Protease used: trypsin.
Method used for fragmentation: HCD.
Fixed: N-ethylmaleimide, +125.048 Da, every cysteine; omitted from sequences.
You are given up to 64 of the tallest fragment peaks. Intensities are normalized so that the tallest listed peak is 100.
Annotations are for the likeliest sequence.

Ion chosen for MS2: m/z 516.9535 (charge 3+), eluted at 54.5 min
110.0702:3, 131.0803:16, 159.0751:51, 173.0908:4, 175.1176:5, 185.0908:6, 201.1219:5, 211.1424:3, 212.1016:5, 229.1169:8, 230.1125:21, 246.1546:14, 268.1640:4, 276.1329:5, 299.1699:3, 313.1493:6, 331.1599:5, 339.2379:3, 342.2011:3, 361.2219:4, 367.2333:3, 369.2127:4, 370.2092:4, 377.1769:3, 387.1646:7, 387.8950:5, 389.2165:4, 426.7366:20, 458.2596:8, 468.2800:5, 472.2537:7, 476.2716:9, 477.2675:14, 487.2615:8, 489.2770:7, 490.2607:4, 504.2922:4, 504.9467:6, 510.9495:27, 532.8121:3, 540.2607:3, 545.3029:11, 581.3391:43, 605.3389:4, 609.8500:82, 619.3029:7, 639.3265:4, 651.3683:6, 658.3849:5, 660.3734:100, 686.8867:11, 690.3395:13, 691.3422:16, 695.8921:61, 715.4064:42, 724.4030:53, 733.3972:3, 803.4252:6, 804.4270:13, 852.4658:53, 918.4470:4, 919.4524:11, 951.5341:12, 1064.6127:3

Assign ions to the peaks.
175.1176 [y1 +R], 246.1546 [y2 +A], 545.3029 [y5 +GLE], 658.3849 [y6 +L], 715.4064 [y7 +G], 852.4658 [y8 +H], 426.7366 [y8 2+], 951.5341 [y9 +V], 476.2716 [y9 2+], 1064.6127 [y10 +L], 532.8121 [y10 2+], 581.3391 [y11 2+ +P], 609.8500 [y12 2+ +G], 660.3734 [y13 2+ +T], 695.8921 [y14 2+ +A], 724.4030 [y15 2+ +G], 159.0751 [b2 +TG], 230.1125 [b3 +A], 331.1599 [b4 +T], 651.3683 [y13-H2O 2+], 686.8867 [y14-H2O 2+], 212.1016 [b3-H2O], 313.1493 [b4-H2O], 131.0803 [a2], 510.9495 [precursor-H2O 3+], 173.0908 [internal AT], 211.1424 [internal PL], 268.1640 [internal GPL], 367.2333 [internal GPLV], 369.2127 [internal TGPL], 504.2922 [internal PLVHG], 110.0702 [H immonium]

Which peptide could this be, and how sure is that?
TGATGPLVHGLGLEAR
Reliability: very high
Probably mixed in: IDIAELSDR, 2+, precursor 516.27. Ions: 229.1169 [b2], 342.2011 [b3], 377.1769 [y3], 490.2607 [y4], 619.3029 [y5], 690.3395 [y6], 803.4252 [y7], 918.4470 [y8]